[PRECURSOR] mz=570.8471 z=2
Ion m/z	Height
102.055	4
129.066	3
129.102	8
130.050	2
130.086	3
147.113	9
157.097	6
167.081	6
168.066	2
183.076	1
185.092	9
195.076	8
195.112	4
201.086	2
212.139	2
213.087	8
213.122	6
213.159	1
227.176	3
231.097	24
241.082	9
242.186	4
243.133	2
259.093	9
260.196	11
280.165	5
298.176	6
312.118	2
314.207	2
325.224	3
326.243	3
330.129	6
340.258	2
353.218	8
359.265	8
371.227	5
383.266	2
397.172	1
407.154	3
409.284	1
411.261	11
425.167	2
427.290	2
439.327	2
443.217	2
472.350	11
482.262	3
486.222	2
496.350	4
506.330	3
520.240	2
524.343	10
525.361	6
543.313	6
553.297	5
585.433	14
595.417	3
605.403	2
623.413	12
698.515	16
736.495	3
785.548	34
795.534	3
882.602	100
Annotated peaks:
* 147.113 = y1+ +K
* 260.196 = y2+ +L
* 359.265 = y3+ +V
* 472.350 = y4+ +L
* 585.433 = y5+ +L
* 698.515 = y6+ +L
* 785.548 = y7+ +S
* 882.602 = y8+ +P
* 506.330 = y9++ +E
* 259.093 = b2+ +EE
* 129.102 = y1-H2O+
* 130.086 = y1-NH3+
* 242.186 = y2-H2O+
* 241.082 = b2-H2O+
* 425.167 = b4-H2O+
* 102.055 = a1+
* 231.097 = a2+
* 157.097 = PS-CO internal
* 167.081 = PS-H2O internal
* 185.092 = PS internal
* 213.159 = LV internal
* 227.176 = LL internal
* 280.165 = PSL-H2O internal
* 298.176 = PSL internal
* 314.207 = SLL internal
* 326.243 = LLV internal
* 340.258 = LLL internal
* 411.261 = PSLL internal
* 427.290 = SLLL internal
* 439.327 = LLLV internal
* 524.343 = PSLLL internal
* 623.413 = PSLLLV internal
Likeliest peptide: EEPSLLLVLK (0.99)
Monoisotopic mass: 1139.6802 Da
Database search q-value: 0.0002
Neutral mass: 1139.680 Da
Order not shown by the fragments: none

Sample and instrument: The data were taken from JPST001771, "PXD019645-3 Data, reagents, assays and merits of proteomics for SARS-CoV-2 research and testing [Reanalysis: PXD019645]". The sample: material: cells. Peptides were generated by digestion with trypsin. Source instrument: Orbitrap Fusion Lumos.